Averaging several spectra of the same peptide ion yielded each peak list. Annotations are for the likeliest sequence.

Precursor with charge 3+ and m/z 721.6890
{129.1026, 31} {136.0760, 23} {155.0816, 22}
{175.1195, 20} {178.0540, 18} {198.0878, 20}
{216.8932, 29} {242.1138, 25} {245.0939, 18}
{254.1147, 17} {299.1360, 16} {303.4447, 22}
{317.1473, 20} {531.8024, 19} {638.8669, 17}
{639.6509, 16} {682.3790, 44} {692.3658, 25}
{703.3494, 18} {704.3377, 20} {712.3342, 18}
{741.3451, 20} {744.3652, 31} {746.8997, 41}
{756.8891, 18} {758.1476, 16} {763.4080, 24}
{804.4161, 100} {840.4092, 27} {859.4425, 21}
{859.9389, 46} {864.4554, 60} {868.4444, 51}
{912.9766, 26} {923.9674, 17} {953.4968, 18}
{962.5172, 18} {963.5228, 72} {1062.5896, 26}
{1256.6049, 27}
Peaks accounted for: 175.1195 y1+ +R | 692.3658 y6+ | 763.4080 y7+ +A | 864.4554 y8+ +T | 963.5228 y9+ +V | 1062.5896 y10+ +V | 531.8024 y10++ | 638.8669 y12++ +TL | 682.3790 y13++ +S | 746.8997 y14++ +E | 804.4161 y15++ +D | 868.4444 y16++ +Q | 859.4425 y16-H2O++ | 859.9389 y16-NH3++ | 923.9674 y17-NH3++ | 299.1360 internal TSQ-H2O | 317.1473 internal TSQ
Putative peptide: Q[-17.0265]TSQQDESTLVVTASKQSSR
Confidence: near certain
Other candidates: none in contention
Modifications: cyclisation to pyroglutamate on Q1
Calculated mass: 2162.0451 Da
Matched intensity: 56%
Bonds covered: 11 of 19
Residues whose order the peaks leave open: Q1-Q4, T9-L10, S15-S19

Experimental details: The sample was obtained from Escherichia coli. Acquired with HCD fragmentation.